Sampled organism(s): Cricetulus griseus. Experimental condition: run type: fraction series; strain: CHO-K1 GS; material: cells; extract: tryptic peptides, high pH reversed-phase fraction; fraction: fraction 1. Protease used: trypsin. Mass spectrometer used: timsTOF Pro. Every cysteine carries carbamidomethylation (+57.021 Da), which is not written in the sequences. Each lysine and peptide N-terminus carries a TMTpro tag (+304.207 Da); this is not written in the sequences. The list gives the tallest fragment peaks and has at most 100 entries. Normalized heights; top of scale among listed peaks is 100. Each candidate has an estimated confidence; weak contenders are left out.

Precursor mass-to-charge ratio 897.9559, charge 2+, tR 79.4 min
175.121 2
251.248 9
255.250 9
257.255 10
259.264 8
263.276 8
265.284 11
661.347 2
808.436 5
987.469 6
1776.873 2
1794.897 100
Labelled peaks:
175.121	y1
661.347	y6
808.436	b5
987.469	y9
1794.897	precursor
Top hit: TSSLDPNDQVAMGR (low, 60%); or anything else (low, 40%)
Measured neutral mass: 1793.897 Da